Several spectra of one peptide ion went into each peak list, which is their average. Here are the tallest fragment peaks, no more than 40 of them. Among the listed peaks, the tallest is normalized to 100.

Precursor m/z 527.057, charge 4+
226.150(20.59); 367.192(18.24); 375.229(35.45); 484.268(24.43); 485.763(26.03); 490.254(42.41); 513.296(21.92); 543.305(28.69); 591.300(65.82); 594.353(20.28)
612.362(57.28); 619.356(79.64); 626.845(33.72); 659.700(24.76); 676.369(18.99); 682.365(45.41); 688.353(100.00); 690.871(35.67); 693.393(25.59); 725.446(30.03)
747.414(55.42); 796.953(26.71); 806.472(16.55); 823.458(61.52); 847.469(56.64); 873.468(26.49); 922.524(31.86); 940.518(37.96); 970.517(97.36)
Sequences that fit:
1. KPSVTVIQGPKPGKPTDLSR: 0.99
Share of listed intensity explained: 79%
Bonds covered: 14 of 19
Residues whose order the peaks leave open: S3-V4, G9-K11, G13-K14, S19-R20
Ion assignments: 226.150 (b2) | 375.229 (y3) | 484.268 (internal-PSVTV) | 485.763 (y9^2+) | 490.254 (y4) | 513.296 (b5) | 591.300 (y5) | 594.353 (b6-H2O) | 612.362 (b6) | 626.845 (y12^2+) | 659.700 (y19^3+) | 682.365 (y13-NH3^2+) | 688.353 (y6) | 690.871 (y13^2+) | 725.446 (b7) | 747.414 (y14^2+) | 796.953 (y15^2+) | 847.469 (y16^2+) | 873.468 (y8) | 922.524 (b18^2+) | 940.518 (y18^2+) | 970.517 (y9)

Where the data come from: In terms of species, the sample is from Zea mays. MS2 fragmentation method: CID.